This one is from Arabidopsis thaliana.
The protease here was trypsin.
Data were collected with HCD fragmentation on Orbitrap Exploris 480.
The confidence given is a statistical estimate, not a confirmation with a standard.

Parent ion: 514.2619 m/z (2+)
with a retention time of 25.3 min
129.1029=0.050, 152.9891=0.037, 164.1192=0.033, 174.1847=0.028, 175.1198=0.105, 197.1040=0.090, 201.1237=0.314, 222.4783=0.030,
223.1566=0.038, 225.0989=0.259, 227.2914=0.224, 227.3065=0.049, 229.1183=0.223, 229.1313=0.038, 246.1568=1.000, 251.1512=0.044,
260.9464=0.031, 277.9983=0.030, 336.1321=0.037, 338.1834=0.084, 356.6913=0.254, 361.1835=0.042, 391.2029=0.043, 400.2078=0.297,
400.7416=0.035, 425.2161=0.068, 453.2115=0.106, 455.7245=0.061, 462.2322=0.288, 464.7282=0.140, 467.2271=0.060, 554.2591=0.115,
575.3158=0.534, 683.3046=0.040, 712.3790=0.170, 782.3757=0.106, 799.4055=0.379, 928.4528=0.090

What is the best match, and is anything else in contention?
VESHLTDAR (prob. 99%)

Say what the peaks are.
246.1568: y2
575.3158: y5
799.4055: y7
201.1237: a2
400.2078: y7++
462.2322: y4
225.0989: SH internal
356.6913: y6++
229.1183: b2
712.3790: y6
464.7282: y8++
453.2115: b4
782.3757: b7
175.1198: y1
928.4528: y8
197.1040: SH-CO internal
338.1834: SHL internal
425.2161: a4
455.7245: y8-H2O++
467.2271: ESHL internal
251.1512: HL internal
391.2029: y7-H2O++
361.1835: y3
223.1566: HL-CO internal
229.1313: y2-NH3

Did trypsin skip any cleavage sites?
None present.

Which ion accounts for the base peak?
For m/z 246.1568, the assignment is y2: the last 2 residues (AR), charge 1+.

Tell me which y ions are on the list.
y1, y2, y3, y4, y5, y6, y7 and y8.

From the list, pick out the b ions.
b2, b4 and b7.